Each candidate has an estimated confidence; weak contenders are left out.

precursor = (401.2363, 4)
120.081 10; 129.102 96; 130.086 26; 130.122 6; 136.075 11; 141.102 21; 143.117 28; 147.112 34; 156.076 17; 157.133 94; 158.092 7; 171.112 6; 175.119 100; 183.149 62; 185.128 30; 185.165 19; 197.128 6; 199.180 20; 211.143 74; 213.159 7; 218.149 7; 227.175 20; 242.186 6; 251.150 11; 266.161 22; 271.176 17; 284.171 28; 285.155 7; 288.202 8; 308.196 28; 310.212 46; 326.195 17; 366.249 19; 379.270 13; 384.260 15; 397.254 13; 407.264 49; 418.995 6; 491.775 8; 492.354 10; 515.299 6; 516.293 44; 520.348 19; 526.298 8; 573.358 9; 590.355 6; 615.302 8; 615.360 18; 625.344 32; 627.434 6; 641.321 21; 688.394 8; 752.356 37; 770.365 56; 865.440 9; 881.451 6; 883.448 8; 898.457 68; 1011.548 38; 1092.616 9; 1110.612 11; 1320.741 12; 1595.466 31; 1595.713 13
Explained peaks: 129.102 [y1-H2O]; 130.086 [y1-NH3]; 147.112 [y1]; 157.133 [a2]; 185.128 [b2]; 266.161 [y2-H2O]; 284.171 [y2]; 308.196 [internal-PPL]; 310.212 [internal-PLV]; 397.254 [y3]; 407.264 [internal-PPLV]; 520.348 [internal-PPLVI]; 526.298 [y4]; 641.321 [y5]; 752.356 [y6-H2O]; 770.365 [y6]; 898.457 [y7]; 1011.548 [y8]; 1110.612 [y9]; 1320.741 [y11]
Top candidate: LAPPLVIKEDELHK (0.99)
Mods: none
Theoretical neutral mass: 1600.9188 Da
Precursor error: -1.7 ppm
Intensity explained: 49%
Backbone bonds with an ion: 11 of 13

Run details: The material is from Schistosoma mansoni. Recorded for this sample: material: esophageal fragment of adult worm; time: adult, 45 days after mouse infection. Protein digestion was performed with trypsin. Mass spectrometer: Q Exactive HF.